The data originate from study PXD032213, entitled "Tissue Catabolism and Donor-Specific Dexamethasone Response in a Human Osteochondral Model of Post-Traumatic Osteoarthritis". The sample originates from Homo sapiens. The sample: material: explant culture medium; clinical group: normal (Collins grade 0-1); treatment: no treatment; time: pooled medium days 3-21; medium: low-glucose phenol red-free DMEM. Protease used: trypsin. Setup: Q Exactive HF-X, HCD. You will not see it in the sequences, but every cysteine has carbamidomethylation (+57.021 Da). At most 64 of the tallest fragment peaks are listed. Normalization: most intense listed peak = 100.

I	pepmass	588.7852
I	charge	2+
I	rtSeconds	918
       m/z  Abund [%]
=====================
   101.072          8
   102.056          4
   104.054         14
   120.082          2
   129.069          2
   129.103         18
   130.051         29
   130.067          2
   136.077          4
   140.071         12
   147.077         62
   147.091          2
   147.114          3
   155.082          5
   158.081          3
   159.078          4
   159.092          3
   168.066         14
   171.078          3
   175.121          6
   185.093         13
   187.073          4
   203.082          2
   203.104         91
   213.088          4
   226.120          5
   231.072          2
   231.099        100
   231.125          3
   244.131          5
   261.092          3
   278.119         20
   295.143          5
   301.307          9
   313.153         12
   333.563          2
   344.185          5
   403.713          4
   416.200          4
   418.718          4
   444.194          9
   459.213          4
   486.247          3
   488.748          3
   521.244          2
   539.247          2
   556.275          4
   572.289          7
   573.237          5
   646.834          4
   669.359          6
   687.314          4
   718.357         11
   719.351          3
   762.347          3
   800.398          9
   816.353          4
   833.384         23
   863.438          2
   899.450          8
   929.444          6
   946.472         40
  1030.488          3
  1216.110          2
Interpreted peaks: y1 +Q at 147.077, y2 +M at 278.119, y6 at 718.357, y7 +D at 833.384, y8 +I at 946.472, b2 +TE at 231.099, b3 +I at 344.185, b4 +D at 459.213, b8 at 899.450, b9 +M at 1030.488, y1-NH3 at 130.051, y2-NH3 at 261.092, y5-NH3 at 573.237, y7-NH3 at 816.353, y8-NH3 at 929.444, b2-H2O at 213.088, a2 at 203.104, internal PS at 185.093, internal DK at 244.131, internal PSQ-H2O at 295.143, internal PSQ at 313.153, internal PSQM at 444.194, imm Q at 101.072, imm E at 102.056, imm M at 104.054
Sequence: TEIDKPSQMQ, probability 99%
Mods: none; Formula: C48H81N13O19S; Monoisotopic mass: 1175.5492 Da; Matched intensity: 73%; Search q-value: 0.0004; Protein: Fibronectin (FN1, P02751); Precursor neutral mass: 1175.556 Da; Peptide ends: one end was not made by the enzyme; Order taken from the database: T1-E2, K5-Q8